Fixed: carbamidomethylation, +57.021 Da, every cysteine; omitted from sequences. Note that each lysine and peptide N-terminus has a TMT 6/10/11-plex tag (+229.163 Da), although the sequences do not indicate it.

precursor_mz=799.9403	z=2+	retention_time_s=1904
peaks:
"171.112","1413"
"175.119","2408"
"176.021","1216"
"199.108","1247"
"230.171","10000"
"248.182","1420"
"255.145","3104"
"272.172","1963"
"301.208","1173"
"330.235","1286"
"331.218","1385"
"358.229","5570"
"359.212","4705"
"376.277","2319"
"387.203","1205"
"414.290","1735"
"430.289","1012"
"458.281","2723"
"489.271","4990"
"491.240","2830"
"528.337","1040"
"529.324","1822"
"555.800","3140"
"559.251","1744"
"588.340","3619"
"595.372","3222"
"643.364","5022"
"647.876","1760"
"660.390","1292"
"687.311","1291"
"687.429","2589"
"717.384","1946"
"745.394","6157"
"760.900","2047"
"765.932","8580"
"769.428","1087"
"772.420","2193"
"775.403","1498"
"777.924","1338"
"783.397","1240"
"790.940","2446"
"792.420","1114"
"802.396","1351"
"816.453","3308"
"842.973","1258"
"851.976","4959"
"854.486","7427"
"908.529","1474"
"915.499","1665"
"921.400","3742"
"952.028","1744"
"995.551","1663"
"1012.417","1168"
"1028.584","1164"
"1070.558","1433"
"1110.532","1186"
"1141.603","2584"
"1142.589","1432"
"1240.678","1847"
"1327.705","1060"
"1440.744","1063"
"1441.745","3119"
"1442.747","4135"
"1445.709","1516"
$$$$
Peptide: EVATDGLLQGNPR
Match confidence: confident
Molecular formula: C65[13C]4H116N19[15N]O23
Calculated monoisotopic mass: 1597.8627 Da
Precursor mass error: +2.1 ppm
Intensity explained: 34%
Backbone bonds with an ion: 8 of 12
Species: Rattus norvegicus
Neutral mass: 1597.866 Da
Order taken from the database: T4-D5, G6-L7, Q9-N11
Peak assignments:
| m/z | ion |
|---|---|
| 230.171 | whole tag |
| 854.486 | y(8) |
| 745.394 | b(5) |
| 359.212 | b(1) |
| 255.145 | y(2)-NH3 |
| 458.281 | b(2) |
| 1141.603 | y(11) |
| 790.940 | p-H2O^2 |
| 175.119 | y(1) |
| 272.172 | y(2) |
| 1240.678 | y(12) |
| 529.324 | b(3) |
| 915.499 | b(7) |
| 1070.558 | y(10) |
| 331.218 | a(1) |
| 1028.584 | b(8) |
| 1327.705 | b(11) |
| 430.289 | a(2) |

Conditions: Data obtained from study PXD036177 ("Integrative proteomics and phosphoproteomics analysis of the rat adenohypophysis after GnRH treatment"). The sample analysed here came from Rattus norvegicus. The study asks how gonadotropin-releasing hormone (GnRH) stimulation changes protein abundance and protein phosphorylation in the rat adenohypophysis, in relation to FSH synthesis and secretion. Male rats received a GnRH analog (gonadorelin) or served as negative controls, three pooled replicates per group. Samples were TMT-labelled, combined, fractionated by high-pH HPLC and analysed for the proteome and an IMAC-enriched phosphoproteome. Sample details: material: adenohypophysis; multiplexed conditions: negative control and GnRH (gonadorelin) treated. Proteolytic enzyme: trypsin. Fragmentation was carried out by HCD, with Q Exactive HF as the instrument.